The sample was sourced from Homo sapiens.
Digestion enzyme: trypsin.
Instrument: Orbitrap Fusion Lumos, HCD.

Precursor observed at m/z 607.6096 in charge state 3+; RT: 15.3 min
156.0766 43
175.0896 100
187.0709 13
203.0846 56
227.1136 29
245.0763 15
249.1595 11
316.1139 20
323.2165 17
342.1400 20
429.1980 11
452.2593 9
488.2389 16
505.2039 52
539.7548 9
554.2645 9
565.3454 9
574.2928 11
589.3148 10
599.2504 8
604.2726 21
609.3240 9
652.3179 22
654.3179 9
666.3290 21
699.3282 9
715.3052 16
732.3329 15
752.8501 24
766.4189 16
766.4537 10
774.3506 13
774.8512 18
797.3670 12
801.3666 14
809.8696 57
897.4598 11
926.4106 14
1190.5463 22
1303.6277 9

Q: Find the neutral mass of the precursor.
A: 1819.807 Da = 3 × (m/z − 1.00728).

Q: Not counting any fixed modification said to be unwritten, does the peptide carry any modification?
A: Yes. Modification(s): a diglycine remnant of ubiquitin on K9.

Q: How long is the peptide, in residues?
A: Length: 15 residues.

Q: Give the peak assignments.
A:
156.0766,y1 +H
227.1136,y2 +A
342.1400,y3 +D
505.2039,y4 +Y
604.2726,y5 +V
732.3329,y6 +Q
1190.5463,y9 +SEK[GG]
1303.6277,y10 +L
652.3179,y10^2
774.3506,y12^2 +DE
809.8696,y13^2 +A
203.0846,b2 +AM
715.3052,y6-NH3
175.0896,a2
187.0709,internal AD
245.0763,internal DE
316.1139,internal ADE
429.1980,internal ADEL
774.8512,y12^2+i

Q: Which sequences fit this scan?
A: AMADELSEK[GG]QVYDAH
Assignment confidence: 99%
Next best: none found

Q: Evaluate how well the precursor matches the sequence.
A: The computed m/z is 607.6088; the error is therefore +1.3 ppm.

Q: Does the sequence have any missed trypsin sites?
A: Zero missed sites.

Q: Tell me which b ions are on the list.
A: b2.

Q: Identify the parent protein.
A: Caveolin-1 (CAV1, Q03135), residues 31 to 45.